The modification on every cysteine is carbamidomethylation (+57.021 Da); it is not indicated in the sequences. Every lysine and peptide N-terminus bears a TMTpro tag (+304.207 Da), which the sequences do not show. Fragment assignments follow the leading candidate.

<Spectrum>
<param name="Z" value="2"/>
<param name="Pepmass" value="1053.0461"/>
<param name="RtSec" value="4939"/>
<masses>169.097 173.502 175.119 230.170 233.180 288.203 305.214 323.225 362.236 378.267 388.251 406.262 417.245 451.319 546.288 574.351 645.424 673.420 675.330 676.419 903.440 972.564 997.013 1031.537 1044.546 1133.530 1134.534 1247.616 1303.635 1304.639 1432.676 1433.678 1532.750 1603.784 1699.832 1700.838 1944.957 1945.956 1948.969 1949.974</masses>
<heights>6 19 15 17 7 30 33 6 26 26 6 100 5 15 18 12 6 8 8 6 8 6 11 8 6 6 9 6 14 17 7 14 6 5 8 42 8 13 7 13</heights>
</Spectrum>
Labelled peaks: int PA at 169.097, y1 at 175.119, y2 at 288.203, cleaved tag at 305.214, a1 at 378.267, b1 at 406.262, y3 at 417.245, y4 at 546.288, b3 at 574.351, a4 at 645.424, b4 at 673.420, y5 at 675.330, y7 at 903.440, b7 at 972.564, y9 at 1133.530, y11 at 1303.635, y11 iso1 at 1304.639, y12 at 1432.676, y15 at 1699.832
Top candidate: TPAVEGLTEVEEEELR
Conf.: 99%
Not ruled out: n/a
Modifications: only the fixed ones | Bonds covered: 11 of 15 | From protein: Tumor protein D54 (Tpd52l2, Q6PCT3) | Taxon: Rattus norvegicus | Neutral mass: 2104.078 Da

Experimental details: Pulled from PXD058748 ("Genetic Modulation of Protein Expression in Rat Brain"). organism=Rattus norvegicus. Conditions of this sample: material: whole brain. Protease for the digest: trypsin. Acquisition: HCD on Orbitrap Fusion.